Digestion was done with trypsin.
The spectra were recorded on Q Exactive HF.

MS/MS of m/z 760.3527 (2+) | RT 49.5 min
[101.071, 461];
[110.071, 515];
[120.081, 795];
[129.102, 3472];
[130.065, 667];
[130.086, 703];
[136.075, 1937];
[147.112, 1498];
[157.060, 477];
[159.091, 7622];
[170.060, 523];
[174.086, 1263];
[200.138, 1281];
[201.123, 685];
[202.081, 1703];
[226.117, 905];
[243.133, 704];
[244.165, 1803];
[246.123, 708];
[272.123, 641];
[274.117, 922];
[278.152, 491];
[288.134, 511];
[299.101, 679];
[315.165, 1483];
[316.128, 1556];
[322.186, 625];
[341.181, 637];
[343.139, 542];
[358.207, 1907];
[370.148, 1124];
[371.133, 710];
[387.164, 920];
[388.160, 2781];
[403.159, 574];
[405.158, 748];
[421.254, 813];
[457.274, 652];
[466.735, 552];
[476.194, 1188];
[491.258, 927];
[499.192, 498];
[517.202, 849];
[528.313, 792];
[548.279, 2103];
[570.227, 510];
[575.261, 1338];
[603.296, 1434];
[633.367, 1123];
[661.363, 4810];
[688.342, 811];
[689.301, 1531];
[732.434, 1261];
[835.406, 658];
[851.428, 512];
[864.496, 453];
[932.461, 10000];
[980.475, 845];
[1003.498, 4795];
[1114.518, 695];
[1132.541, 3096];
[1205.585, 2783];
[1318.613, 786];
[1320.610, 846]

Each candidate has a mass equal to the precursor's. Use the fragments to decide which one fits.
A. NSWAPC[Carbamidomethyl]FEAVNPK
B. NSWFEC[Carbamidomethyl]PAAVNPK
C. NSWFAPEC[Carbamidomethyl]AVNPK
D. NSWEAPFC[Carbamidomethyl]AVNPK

NSWEAPFC[Carbamidomethyl]AVNPK (D). A count of matched b and y ions gives 9 for A, 9 for B, 10 for C and 15 for D.

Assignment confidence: 99%
Labelled peaks:
- 147.112: y(1)
- 244.165: y(2)
- 358.207: y(3)
- 457.274: y(4)
- 528.313: y(5)
- 688.342: y(6)
- 835.406: y(7)
- 932.461: y(8)
- 466.735: y(8)(2+)
- 1003.498: y(9)
- 1132.541: y(10)
- 1318.613: y(11)
- 202.081: b(2)
- 388.160: b(3)
- 517.202: b(4)
- 129.102: y(1)-H2O
- 130.086: y(1)-NH3
- 341.181: y(3)-NH3
- 370.148: b(3)-H2O
- 371.133: b(3)-NH3
- 499.192: b(4)-H2O
- 570.227: b(5)-H2O
- 174.086: a(2)
- 246.123: internal-SW-CO
- 274.117: internal-SW
- 288.134: internal-WE-CO
- 316.128: internal-WE
- 387.164: internal-WEA
- 403.159: internal-SWE
- 405.158: internal-PFC[Carbamidomethyl]
- 476.194: internal-APFC[Carbamidomethyl]
- 575.261: internal-PFC[Carbamidomethyl]AV
- 689.301: internal-PFC[Carbamidomethyl]AVN
- 120.081: imm. F
- 159.091: imm. W